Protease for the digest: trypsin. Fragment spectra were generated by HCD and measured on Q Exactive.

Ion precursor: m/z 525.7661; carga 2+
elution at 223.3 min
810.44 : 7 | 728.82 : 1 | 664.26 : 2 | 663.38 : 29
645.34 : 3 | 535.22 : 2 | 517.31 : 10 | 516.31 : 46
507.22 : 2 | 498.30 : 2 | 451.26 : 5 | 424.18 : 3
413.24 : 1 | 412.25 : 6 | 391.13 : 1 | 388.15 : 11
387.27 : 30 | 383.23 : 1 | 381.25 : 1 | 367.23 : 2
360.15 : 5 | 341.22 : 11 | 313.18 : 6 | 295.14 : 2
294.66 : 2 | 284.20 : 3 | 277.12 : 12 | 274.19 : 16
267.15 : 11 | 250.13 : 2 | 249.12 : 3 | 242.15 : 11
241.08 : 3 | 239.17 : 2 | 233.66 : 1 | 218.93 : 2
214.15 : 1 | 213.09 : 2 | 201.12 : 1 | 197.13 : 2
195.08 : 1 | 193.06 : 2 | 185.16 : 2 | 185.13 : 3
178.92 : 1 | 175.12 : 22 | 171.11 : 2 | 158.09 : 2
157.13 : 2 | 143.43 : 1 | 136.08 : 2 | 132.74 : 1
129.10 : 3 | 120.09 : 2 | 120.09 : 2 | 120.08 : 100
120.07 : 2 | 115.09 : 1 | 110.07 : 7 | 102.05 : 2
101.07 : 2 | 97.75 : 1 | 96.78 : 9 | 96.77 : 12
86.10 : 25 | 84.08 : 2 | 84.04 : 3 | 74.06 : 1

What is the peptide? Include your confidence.
(pyro)-QEFFELVR
ID confidence: 99%

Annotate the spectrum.
- y_1, 175.12
- y_2, 274.19
- y_3, 387.27
- y_4, 516.31
- y_5, 663.38
- y_6, 810.44
- b_2, 241.08
- b_3, 388.15
- b_4, 535.22
- b_5, 664.26
- y_1-NH3, 158.09
- y_4-H2O, 498.30
- a_1, 84.04
- a_2, 213.09
- a_3, 360.15
- internal-EF-CO, 249.12
- internal-EF, 277.12
- internal-EFF, 424.18
- imm(L/I), 86.10
- imm(Q), 101.07
- imm(E), 102.05
- imm(F), 120.08

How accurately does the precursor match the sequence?
The error is -0.5 ppm, given a calculated m/z of 525.7664.

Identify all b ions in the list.
b2, b3, b4 and b5.